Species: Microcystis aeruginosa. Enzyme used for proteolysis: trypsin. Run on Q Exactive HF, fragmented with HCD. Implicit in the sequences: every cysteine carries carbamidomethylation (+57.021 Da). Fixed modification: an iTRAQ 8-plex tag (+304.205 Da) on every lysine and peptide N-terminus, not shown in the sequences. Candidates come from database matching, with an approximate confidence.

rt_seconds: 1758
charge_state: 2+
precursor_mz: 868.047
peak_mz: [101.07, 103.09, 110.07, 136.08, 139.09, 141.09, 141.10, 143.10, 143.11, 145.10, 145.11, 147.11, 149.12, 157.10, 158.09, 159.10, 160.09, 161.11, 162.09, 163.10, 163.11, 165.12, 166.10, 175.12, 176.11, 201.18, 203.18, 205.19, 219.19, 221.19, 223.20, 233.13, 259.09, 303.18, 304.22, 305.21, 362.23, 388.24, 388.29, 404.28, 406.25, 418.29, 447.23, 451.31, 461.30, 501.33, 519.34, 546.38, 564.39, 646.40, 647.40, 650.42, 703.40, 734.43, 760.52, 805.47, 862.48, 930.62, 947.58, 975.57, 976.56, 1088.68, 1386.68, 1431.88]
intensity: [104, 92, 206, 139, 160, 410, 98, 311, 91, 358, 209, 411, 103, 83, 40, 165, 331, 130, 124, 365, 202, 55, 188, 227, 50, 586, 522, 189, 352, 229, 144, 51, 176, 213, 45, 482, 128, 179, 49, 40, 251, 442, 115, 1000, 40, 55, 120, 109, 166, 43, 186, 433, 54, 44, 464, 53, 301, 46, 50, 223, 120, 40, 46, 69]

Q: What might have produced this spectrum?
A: TLQSAGIPVIK 0.99

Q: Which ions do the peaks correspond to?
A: {"imm(Q)": 101.07, "intact tag": 305.21, "b1": 406.25, "y1": 451.31, "b2-H2O": 501.33, "b2": 519.34, "y2-H2O": 546.38, "y2": 564.39, "b3": 647.40, "b4": 734.43, "y4": 760.52, "b5": 805.47, "b6": 862.48, "y6": 930.62, "a7": 947.58, "b7": 975.57, "y8": 1088.68}

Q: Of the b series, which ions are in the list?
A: b1, b2, b3, b4, b5, b6 and b7.